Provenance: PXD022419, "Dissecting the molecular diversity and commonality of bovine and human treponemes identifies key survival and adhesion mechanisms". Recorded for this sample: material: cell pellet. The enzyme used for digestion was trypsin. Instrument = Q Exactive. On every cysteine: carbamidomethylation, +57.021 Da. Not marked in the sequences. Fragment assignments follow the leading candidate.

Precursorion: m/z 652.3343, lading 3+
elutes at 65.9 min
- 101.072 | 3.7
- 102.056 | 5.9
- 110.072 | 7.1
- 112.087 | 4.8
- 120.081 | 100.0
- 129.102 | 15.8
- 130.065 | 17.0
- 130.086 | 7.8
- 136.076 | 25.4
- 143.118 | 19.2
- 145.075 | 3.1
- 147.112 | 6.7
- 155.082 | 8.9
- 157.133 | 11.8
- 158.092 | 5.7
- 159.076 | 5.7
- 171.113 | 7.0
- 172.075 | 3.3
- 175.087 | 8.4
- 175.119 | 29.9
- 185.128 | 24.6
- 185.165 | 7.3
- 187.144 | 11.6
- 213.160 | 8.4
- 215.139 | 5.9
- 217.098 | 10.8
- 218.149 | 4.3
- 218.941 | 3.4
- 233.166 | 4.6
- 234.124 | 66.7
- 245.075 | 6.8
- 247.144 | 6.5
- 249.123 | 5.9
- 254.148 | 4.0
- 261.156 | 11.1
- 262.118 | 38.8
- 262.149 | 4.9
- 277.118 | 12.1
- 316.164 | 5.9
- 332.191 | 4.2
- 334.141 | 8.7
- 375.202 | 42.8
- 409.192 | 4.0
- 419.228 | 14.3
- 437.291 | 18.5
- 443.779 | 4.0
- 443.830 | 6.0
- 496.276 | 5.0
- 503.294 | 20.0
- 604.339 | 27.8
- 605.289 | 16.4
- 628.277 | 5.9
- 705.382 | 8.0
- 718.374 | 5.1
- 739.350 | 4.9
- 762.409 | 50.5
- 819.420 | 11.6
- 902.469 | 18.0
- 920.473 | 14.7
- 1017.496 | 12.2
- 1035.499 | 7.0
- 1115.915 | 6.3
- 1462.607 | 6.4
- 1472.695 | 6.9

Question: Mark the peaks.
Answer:
Q immonium 101.07
E immonium 102.06
R-NH3 immonium 112.09
F immonium 120.08
GI-CO internal 143.12
y1-NH3 158.09
GT internal 159.08
GI internal 171.11
y1 175.12
IV-CO internal 185.17
IV internal 213.16
a2 234.12
VF internal 247.14
FE-CO internal 249.12
b2 262.12
FE internal 277.12
FEG internal 334.14
b3 375.20
y4 503.29
y5 604.34
y6 705.38
y7 762.41
b8-H2O 902.47
b8 920.47
b9-H2O 1017.50
b9 1035.50

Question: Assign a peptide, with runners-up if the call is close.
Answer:
1) NFIVFEGIDGTGTTSQLR - confident
Likely co-fragmented peptide: LAVPGLLDENITIADSNAK (3+, m/z 652.02): y1 147.11, b2 185.13, y2 218.15, y3 332.19, y6 605.29, y7 718.37, y8 819.42